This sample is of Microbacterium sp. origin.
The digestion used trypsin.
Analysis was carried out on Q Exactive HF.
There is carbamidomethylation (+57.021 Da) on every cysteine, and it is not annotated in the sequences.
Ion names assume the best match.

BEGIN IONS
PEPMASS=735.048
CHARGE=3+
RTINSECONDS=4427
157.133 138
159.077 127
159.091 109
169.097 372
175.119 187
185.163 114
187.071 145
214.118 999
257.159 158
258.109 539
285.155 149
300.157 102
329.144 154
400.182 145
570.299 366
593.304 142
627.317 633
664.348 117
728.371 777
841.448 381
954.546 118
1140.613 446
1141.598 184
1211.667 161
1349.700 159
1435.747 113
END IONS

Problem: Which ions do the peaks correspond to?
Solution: y1 +R 175.119; y6 570.299; y7 +G 627.317; y8 +T 728.371; y9 +I 841.448; y10 +L 954.546; y11 +W 1140.613; y12 +A 1211.667; y14 +SH 1435.747; b3 +AAA 214.118; b4 +A 285.155; b5 +D 400.182; a4 257.159; int SA 159.077; int AD 187.071; int AAD 258.109; int AAAD 329.144; int PSALSH 593.304; imm W 159.091

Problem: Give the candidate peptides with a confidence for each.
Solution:
1) AAAADPSALSHAWLITGPPGSGR	firm, 99%

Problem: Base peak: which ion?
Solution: You are looking at b3 at m/z 214.118, which corresponds to the first 3 residues (AAA), charge 1+.

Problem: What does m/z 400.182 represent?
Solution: The peak at m/z 400.182 is the ion b5, which here means the first 5 residues (AAAAD), charge 1+.

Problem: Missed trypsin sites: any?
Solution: Zero missed sites.